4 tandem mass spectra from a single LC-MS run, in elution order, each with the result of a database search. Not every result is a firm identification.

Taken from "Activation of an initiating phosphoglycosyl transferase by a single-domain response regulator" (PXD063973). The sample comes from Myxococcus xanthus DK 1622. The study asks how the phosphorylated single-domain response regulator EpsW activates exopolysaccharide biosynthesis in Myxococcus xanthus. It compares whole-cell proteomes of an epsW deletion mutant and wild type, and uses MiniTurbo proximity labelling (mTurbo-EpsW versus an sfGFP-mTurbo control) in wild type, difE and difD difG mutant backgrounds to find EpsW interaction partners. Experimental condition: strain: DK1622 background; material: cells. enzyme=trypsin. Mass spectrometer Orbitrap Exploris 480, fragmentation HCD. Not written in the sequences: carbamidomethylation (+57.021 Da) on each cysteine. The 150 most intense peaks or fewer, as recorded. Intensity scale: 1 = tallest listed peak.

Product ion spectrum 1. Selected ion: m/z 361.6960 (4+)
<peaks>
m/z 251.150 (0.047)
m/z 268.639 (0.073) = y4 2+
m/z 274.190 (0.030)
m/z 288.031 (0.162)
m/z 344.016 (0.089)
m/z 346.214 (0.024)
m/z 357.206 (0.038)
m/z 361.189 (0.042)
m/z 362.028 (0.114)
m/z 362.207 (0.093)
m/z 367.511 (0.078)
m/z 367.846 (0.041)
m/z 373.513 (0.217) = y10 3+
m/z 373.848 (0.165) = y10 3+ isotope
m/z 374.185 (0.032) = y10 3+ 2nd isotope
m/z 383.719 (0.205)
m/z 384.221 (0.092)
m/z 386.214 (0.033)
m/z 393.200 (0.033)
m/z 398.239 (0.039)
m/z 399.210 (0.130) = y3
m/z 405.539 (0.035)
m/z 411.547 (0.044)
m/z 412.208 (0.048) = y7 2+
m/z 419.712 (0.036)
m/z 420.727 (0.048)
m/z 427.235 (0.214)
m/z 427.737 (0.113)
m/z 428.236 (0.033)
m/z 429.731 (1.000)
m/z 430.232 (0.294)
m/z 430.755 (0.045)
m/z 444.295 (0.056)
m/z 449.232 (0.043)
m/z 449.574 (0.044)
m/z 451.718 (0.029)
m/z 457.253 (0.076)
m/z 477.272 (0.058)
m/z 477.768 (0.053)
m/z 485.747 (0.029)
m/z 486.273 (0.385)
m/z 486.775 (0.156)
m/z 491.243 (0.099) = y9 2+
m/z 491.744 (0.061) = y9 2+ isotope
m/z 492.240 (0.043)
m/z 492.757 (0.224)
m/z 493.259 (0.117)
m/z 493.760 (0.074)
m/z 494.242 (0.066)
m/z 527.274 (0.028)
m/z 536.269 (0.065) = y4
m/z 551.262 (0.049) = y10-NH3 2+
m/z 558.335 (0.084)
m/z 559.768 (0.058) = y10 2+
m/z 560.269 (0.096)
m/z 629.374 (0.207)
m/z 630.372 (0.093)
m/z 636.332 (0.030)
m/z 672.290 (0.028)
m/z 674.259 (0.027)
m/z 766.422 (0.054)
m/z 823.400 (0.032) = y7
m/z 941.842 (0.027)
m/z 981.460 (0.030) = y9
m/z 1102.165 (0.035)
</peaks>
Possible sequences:
1) VLIHSAGMVHHSR - fairly confident
Chemical formula: C62H102N22O16S

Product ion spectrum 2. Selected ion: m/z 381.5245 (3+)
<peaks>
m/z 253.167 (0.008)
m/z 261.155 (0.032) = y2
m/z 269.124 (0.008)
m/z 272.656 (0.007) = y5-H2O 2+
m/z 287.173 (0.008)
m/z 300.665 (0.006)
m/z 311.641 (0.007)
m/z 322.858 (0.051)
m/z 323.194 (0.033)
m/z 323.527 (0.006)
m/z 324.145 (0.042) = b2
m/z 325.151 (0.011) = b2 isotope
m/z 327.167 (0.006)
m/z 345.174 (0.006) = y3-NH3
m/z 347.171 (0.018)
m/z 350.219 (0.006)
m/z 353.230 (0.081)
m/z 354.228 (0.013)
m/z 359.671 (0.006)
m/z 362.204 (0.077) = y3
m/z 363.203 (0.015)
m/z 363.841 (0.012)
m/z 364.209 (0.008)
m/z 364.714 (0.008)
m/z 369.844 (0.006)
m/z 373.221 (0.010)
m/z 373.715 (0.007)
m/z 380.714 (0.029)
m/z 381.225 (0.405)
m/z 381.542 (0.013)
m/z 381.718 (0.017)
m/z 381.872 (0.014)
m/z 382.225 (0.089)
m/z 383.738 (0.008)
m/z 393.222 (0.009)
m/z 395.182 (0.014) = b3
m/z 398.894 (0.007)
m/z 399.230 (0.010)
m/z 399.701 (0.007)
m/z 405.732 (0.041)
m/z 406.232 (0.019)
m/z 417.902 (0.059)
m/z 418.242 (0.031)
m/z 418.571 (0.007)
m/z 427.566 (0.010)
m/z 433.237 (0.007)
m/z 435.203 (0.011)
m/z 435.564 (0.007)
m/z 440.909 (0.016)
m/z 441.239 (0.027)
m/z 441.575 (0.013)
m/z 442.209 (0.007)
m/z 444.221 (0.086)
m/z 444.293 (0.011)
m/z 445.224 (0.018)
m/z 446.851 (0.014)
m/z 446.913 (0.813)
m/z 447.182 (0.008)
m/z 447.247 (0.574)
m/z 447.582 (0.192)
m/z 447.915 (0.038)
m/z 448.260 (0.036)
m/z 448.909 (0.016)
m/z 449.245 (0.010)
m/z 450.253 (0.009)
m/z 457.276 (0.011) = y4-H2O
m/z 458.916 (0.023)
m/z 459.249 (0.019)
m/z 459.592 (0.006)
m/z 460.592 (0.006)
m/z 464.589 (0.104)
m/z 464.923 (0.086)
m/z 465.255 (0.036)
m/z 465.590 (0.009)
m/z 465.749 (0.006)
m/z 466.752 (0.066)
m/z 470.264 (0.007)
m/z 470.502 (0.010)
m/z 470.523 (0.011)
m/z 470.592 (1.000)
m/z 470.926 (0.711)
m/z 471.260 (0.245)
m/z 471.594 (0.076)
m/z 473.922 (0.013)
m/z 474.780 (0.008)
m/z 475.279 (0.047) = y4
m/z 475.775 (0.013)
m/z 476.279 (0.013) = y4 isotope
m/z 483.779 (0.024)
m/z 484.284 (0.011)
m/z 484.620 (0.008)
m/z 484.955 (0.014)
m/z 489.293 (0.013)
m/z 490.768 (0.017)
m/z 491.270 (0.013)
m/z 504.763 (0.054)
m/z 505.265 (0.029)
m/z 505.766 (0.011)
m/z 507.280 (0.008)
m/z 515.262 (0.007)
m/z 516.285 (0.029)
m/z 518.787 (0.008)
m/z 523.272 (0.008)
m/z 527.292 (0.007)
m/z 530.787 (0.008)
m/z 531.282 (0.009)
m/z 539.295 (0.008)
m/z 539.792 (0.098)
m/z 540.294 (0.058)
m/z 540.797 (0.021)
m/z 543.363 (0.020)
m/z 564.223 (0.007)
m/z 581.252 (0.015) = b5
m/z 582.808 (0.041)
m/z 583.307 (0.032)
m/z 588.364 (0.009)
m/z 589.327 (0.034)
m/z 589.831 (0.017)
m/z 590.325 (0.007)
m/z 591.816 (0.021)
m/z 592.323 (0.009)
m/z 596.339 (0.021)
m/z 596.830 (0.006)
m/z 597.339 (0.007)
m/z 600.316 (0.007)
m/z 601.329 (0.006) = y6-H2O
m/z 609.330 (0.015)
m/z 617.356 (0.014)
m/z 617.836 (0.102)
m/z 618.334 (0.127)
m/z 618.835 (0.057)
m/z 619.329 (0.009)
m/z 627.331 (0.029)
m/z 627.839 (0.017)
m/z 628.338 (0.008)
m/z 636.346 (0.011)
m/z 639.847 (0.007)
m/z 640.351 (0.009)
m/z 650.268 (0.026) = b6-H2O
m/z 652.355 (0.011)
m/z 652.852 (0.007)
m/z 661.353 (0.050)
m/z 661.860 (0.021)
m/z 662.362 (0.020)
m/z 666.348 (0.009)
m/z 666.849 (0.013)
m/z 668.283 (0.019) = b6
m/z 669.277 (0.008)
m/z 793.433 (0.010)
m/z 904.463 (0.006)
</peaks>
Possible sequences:
1) WHAEGSLTNK - fairly confident
Chemical formula: C50H75N15O16

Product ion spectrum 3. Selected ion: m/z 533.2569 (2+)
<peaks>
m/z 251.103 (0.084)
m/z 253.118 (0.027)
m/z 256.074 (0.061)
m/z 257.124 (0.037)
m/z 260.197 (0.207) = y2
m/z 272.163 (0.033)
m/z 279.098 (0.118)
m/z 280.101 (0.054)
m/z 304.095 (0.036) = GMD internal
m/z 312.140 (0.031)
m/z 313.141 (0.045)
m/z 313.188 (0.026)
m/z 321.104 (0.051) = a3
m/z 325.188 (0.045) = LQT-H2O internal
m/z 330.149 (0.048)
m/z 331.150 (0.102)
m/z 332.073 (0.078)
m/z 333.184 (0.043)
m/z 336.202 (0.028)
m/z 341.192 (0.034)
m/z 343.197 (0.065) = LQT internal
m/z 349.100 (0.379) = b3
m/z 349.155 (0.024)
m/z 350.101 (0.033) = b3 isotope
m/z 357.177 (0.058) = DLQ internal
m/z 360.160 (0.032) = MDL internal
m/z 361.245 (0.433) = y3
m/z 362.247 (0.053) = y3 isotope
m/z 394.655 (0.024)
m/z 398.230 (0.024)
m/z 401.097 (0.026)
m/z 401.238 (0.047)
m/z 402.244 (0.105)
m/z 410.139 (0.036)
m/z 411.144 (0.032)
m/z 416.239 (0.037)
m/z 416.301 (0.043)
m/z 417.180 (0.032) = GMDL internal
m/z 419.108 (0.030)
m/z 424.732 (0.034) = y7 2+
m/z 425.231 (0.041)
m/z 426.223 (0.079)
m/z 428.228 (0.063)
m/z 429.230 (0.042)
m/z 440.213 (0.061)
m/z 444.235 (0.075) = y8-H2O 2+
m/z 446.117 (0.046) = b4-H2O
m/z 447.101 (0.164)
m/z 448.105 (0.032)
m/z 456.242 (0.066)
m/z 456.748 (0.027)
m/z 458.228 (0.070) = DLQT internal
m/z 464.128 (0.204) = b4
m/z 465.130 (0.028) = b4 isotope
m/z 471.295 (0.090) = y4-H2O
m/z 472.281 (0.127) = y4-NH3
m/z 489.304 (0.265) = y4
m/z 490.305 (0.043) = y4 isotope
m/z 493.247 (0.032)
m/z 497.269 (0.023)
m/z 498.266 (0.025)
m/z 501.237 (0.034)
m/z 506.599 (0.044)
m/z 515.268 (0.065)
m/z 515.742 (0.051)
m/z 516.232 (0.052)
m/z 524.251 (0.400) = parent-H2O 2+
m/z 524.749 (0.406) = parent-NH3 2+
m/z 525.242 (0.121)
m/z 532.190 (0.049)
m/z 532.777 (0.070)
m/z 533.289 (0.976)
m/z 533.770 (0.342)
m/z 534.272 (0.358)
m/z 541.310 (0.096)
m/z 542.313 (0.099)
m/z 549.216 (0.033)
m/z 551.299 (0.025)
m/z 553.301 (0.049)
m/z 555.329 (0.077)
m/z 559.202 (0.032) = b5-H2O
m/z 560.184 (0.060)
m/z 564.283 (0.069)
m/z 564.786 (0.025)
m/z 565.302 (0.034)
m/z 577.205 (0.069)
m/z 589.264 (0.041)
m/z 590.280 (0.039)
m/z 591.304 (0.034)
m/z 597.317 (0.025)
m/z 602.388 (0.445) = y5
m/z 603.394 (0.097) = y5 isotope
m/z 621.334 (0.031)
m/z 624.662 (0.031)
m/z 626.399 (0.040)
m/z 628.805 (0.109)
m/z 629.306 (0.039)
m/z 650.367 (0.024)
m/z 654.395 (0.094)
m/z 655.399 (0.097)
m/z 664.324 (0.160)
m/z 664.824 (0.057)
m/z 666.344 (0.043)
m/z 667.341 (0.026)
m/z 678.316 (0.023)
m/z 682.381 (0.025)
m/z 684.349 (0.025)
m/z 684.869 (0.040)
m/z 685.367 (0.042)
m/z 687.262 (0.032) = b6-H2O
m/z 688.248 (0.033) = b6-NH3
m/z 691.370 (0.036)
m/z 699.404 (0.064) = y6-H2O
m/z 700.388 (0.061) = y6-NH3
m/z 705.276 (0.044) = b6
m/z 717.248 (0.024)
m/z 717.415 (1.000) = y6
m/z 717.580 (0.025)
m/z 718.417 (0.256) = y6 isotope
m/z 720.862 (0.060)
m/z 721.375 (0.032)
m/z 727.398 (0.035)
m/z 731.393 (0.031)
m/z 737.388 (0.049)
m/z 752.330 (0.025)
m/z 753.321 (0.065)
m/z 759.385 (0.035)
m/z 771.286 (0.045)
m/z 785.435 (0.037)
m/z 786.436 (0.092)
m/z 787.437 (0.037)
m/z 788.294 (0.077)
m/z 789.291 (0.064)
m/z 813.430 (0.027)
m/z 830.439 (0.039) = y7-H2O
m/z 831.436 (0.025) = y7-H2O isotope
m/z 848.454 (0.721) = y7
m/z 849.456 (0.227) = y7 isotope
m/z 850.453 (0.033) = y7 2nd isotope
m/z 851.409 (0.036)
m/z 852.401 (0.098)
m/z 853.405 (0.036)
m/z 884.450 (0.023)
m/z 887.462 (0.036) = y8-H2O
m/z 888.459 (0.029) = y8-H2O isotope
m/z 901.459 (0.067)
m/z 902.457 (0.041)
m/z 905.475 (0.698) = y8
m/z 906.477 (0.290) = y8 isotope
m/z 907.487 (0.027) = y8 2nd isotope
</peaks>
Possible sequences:
1) CGMDLQTLK - confident
Chemical formula: C43H76N12O15S2

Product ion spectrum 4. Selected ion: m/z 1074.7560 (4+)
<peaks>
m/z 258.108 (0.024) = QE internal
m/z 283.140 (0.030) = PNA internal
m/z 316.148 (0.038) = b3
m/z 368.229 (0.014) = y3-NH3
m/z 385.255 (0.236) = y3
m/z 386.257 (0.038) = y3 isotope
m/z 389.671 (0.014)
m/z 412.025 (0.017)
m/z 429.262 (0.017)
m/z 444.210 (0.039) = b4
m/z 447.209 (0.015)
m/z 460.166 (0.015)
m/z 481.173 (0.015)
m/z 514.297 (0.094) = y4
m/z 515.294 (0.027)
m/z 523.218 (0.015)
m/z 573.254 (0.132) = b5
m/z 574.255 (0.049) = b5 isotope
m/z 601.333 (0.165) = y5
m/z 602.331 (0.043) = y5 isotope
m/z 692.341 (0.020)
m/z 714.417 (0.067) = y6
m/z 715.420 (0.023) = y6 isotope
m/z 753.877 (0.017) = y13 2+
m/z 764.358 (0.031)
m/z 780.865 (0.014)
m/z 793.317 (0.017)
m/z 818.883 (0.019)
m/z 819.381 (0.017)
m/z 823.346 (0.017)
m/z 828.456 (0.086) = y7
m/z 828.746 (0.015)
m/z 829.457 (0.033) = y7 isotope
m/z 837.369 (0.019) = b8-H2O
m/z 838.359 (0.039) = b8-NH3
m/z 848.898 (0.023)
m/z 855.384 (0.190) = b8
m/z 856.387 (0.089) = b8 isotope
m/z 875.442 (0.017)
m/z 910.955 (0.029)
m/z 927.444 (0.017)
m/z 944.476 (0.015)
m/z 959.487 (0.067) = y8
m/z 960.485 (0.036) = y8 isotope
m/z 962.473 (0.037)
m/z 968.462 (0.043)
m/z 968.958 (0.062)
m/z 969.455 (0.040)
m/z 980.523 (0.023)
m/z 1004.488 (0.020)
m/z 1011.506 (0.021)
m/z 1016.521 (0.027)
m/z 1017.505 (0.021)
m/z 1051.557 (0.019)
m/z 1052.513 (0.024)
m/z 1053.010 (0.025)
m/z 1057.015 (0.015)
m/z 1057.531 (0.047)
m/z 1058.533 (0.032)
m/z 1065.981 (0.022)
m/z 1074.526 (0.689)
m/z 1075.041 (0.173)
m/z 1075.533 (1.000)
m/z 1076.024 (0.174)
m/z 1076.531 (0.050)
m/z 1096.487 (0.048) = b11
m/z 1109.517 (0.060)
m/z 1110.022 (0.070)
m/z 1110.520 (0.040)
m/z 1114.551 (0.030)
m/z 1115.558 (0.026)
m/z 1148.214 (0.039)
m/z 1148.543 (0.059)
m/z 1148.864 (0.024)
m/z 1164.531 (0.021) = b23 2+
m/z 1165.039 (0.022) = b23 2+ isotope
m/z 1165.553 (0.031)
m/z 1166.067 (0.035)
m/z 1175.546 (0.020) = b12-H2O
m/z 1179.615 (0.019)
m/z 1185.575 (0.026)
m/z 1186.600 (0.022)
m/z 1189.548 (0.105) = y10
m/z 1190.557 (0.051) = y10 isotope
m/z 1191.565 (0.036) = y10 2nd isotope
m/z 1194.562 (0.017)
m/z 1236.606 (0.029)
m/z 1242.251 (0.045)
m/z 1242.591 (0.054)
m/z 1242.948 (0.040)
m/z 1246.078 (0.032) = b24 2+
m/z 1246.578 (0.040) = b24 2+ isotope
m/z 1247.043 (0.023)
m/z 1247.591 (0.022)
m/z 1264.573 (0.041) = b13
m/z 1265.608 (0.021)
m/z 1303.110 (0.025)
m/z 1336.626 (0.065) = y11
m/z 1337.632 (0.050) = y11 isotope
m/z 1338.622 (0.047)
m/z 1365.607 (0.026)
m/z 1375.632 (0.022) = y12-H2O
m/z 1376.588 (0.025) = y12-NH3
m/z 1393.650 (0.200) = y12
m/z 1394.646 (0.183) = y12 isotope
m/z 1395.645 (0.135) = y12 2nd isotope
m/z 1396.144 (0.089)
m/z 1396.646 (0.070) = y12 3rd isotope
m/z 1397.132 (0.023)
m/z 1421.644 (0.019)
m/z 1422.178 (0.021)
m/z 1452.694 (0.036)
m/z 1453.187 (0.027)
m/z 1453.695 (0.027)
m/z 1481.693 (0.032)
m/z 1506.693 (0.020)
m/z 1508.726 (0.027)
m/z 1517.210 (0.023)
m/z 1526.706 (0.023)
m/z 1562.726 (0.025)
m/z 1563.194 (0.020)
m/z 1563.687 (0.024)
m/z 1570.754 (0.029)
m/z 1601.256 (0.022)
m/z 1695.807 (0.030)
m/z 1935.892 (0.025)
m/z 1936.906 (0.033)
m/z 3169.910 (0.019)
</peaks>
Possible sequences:
1) SDIQEPNAPGSPAPDEAPTRPAEYIADIGFDDMNLSEPIR - tentative
2) SDIQEPNAPGSPAPDEAPTRPAEYIADIGFDDMNLSEPLR - tentative
Mass alone cannot separate the I and L versions.
Likely co-fragmented peptide: MDAYVDQFQAAGGSFVMLAK/2 at m/z 1075.01, with b4 481.173, y10 980.523, y11 1051.557, y12 1179.615